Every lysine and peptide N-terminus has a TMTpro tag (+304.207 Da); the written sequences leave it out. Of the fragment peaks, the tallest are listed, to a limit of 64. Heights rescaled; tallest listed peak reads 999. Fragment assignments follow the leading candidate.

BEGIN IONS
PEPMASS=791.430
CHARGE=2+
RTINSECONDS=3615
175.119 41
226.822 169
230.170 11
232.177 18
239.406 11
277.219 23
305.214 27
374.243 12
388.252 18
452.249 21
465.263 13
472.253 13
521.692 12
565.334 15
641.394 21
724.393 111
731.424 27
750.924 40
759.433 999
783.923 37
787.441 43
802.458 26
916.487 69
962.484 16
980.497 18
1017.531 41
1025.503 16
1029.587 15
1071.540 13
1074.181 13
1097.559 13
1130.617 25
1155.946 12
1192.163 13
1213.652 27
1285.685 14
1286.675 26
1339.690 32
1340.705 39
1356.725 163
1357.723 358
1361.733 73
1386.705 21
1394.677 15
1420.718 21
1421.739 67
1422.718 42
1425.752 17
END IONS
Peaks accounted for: 175.119 -> y1, 787.441 -> y7, 916.487 -> y8, 1017.531 -> y9, 1130.617 -> y10, 452.249 -> b1, 565.334 -> b2, 980.497 -> b6, 472.253 -> y4-NH3, 731.424 -> b4-CH4SO, 802.458 -> b5-CH4SO, 1029.587 -> b7-CH4SO, 759.433 -> precursor-CH4SO²⁺, 305.214 -> whole tag
Best candidate: M[Oxidation]LTEANLNSLR (strong)
Modifications: oxidation on M1 | Molecular formula: C60[13C]7H117N17[15N]2O22S | Monoisotopic mass: 1580.8517 Da | Intensity explained: 48% | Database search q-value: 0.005 | Precursor neutral mass: 1580.845 Da | Stretches of unproven order: A5-N6, L7-L10

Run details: The proteins had been digested by trypsin. For these measurements the instrument was Orbitrap Fusion Lumos.